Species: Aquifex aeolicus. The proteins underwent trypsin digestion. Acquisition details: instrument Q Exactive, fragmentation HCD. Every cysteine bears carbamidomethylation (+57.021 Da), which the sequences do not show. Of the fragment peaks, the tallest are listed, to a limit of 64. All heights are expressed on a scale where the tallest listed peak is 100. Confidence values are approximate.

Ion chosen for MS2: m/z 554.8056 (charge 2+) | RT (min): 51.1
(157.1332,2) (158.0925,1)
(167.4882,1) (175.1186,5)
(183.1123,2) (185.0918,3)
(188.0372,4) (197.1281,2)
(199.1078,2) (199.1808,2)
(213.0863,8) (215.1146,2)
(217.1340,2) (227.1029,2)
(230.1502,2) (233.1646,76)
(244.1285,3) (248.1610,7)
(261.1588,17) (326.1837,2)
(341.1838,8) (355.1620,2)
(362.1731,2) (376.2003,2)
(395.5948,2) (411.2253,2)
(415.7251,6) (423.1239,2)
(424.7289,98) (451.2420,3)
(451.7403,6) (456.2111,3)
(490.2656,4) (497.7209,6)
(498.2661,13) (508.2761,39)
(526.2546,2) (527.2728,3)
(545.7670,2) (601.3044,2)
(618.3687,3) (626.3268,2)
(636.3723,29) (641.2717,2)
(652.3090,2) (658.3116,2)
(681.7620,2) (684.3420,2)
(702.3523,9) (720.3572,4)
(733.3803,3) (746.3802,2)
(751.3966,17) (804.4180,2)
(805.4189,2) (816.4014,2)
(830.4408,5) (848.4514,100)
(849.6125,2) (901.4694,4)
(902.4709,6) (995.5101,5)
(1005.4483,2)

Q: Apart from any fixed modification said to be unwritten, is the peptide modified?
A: Nope.

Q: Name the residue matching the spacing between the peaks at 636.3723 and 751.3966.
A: The interval measures 115.0243 and matches aspartate (D), residue mass 115.0269.

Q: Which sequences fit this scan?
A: IFPDKPYTK (99%)

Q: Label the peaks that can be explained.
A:
248.1610,y2
411.2253,y3
508.2761,y4
636.3723,y5
751.3966,y6
376.2003,y6(2+)
848.4514,y7
424.7289,y7(2+)
995.5101,y8
498.2661,y8(2+)
261.1588,b2
230.1502,y2-H2O
490.2656,y4-H2O
618.3687,y5-H2O
733.3803,y6-H2O
830.4408,y7-H2O
415.7251,y7-H2O(2+)
341.1838,b6-NH3(2+)
233.1646,a2
185.0918,internal PD-CO
213.0863,internal PD
244.1285,internal DK
362.1731,internal PYT